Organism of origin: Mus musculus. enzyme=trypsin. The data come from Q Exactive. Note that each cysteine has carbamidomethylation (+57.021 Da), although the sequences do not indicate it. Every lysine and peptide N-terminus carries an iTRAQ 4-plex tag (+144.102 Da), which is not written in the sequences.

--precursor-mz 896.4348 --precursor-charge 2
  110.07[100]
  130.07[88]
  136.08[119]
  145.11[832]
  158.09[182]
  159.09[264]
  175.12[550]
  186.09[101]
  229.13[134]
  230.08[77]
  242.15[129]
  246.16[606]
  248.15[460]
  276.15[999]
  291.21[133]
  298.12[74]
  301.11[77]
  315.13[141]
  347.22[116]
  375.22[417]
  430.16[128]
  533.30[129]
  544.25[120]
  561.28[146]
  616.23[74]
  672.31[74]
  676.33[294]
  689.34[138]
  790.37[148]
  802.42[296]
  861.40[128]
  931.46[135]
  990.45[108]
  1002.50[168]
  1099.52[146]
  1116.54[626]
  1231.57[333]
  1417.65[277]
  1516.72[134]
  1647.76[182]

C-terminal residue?
R, arginine.

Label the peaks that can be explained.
{"276.15": "b1", "145.11": "tag ion", "1116.54": "y9", "246.16": "y2", "175.12": "y1", "248.15": "a1", "375.22": "b2", "802.42": "y6", "676.33": "b4", "159.09": "W immonium", "158.09": "y1-NH3", "1002.50": "y8", "790.37": "b5", "1099.52": "y9-NH3", "561.28": "y4", "315.13": "internal-NAE", "689.34": "y5", "931.46": "y7", "1516.72": "y12", "229.13": "y2-NH3", "533.30": "a3", "242.15": "internal-IQ", "861.40": "b6", "430.16": "internal-DNAE", "544.25": "y4-NH3", "347.22": "a2", "990.45": "b7", "186.09": "internal-NA", "301.11": "internal-DNA", "230.08": "internal-DN", "672.31": "y5-NH3"}

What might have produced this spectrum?
MVWDNAEIQWEAR
Reliability: high

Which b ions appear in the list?
b1, b2, b4, b5, b6 and b7.

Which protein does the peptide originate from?
Ecto-ADP-ribosyltransferase 3 (Art3, Q8R2G4), residues 68 to 80.

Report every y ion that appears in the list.
y1, y2, y4, y5, y6, y7, y8, y9 and y12.

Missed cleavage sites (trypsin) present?
The peptide contains none.